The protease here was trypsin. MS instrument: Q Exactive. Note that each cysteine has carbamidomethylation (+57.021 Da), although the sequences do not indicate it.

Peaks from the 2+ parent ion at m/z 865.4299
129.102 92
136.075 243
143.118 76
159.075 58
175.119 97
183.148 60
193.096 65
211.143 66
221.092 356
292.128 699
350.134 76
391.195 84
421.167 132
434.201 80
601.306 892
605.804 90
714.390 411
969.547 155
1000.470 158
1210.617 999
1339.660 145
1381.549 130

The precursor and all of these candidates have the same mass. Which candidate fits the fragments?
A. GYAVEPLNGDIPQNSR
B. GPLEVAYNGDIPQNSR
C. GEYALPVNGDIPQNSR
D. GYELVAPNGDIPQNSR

A
Matched b and y fragment ions: 10 for A, 4 for B, 6 for C and 6 for D.

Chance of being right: 99%
What each peak is:
y1 +R: 175.119
y5: 601.306
y6 +I: 714.390
y9 +NGD: 1000.470
y11 +PL: 1210.617
y11++: 605.804
y12 +E: 1339.660
b2 +GY: 221.092
b3 +A: 292.128
b4 +V: 391.195
a2: 193.096
int(PL-CO): 183.148
int(PL): 211.143
Imm-Y: 136.075